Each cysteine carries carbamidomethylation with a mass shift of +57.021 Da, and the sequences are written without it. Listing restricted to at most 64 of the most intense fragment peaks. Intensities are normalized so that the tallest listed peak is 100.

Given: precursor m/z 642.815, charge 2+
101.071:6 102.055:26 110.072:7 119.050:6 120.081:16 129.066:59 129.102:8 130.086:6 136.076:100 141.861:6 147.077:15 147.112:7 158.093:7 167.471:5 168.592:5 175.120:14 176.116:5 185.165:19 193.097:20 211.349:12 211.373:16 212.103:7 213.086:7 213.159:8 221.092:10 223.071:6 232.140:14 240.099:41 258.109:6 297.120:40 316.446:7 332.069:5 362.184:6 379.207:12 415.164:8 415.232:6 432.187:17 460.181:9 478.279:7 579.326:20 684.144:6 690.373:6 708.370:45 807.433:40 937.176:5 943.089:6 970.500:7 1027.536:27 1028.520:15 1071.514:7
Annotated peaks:
175.120,y1
232.140,y2
379.207,y3
478.279,y4
579.326,y5
708.370,y6
807.433,y7
970.500,y8
1027.536,y9
258.109,b2
158.093,y1-17
362.184,y3-17
240.099,b2-18
297.120,b3-18
460.181,b4-18
102.055,a1
193.097,internal GY-28
221.092,internal GY
101.071,Q immonium
120.081,F immonium
136.076,Y immonium
Interpretation: EQGYVETVFGR, very strong, 99%
Modified residues: none
Chemical formula: C57H85N15O19
Theoretical neutral mass: 1283.6146 Da
Matched intensity: 62%
From protein: DNA polymerase I (polA, Q0K851)
Protein's organism: Cupriavidus necator
Neutral mass: 1283.615 Da
Stretches of unproven order: E1-Q2

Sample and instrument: The sample is from Cupriavidus necator H16. The sample: strain: Re2058/pCB113 (derived from H16); material: promoter pull-down eluate from crude protein extract; medium: mineral salts medium with canola oil and urea; treatment: promoter DNA pull-down. The digest was prepared with trypsin. MS/MS acquired on Q Exactive HF. The peak lists were processed by MaxQuant, which moves fragments of known charge to their 1+ m/z.